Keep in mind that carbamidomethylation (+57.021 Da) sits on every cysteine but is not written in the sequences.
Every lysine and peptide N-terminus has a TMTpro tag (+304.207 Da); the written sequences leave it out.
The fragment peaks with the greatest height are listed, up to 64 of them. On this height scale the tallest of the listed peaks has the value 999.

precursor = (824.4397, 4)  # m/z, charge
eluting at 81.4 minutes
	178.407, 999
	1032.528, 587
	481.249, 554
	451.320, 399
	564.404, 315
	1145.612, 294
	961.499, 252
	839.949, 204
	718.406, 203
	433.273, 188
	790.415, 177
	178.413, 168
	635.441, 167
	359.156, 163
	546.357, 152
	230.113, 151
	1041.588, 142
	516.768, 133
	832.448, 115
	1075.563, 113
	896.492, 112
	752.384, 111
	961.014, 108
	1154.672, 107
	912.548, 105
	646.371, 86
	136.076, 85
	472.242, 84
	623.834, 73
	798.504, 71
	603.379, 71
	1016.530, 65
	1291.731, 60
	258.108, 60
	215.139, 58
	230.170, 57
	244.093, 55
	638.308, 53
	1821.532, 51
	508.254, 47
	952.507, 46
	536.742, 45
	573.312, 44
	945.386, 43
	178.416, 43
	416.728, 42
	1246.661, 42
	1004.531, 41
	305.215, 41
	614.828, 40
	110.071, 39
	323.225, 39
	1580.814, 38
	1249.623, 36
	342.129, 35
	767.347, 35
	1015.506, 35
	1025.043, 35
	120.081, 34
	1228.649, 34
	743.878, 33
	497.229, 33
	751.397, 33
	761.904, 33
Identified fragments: {"immonium H": 110.071, "immonium Y": 136.076, "int(IT)": 215.139, "int(TQ)": 230.113, "int(NE)": 244.093, "int(QE)": 258.108, "tag ion": 305.215, "int(TQE)": 359.156, "b1+": 433.273, "y1+": 451.320, "int(ITQE)": 472.242, "b2+": 546.357, "y2+": 564.404, "b3+": 603.379, "y3+": 635.441, "y8++": 646.371, "b4+": 718.406, "y10++": 761.904, "y11++": 790.415, "y4+": 798.504, "b5+": 832.448, "y12++": 839.949, "y13++": 896.492, "y5+": 912.548, "y14-NH3++": 952.507, "y14++": 961.014, "b6+": 961.499, "a7+": 1004.531, "b7-NH3+": 1015.506, "y15-NH3++": 1016.530, "y15++": 1025.043, "b7+": 1032.528, "y6+": 1041.588, "y16++": 1075.563, "b8+": 1145.612, "y7+": 1154.672, "b9-H2O+": 1228.649, "b9+": 1246.661, "y8+": 1291.731}
Candidates, best first: {"QLGDNEAITQEIVGCAHLENYALK": "almost certain"}
Mods: only the fixed ones
Elemental formula: C131[13C]14H234N34[15N]4O46S
Mass error: +2.6 ppm
Intensity explained: 64%
Cleavages seen: 22 of 23
Protein: Vacuolar protein sorting-associated protein VTA1 homolog (VTA1, Q9NP79)
Location: 73-96
Organism: Homo sapiens
Measured neutral mass: 3293.730 Da
Residues whose order the peaks leave open: C15-A16

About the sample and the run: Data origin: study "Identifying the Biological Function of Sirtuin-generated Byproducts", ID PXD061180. organism=Homo sapiens. Sample conditions: strain: HCT116; material: cell lysate; extract: soluble fraction after 48-58 °C heat gradient; multiplexed treatments: water control, O-acetyl-ADP-ribose, ADP-ribose, nicotinamide, NAD, AMP (1 mM each). Peptides were produced with trypsin as the protease. Fragmentation was carried out by HCD, with Orbitrap Fusion Lumos as the instrument.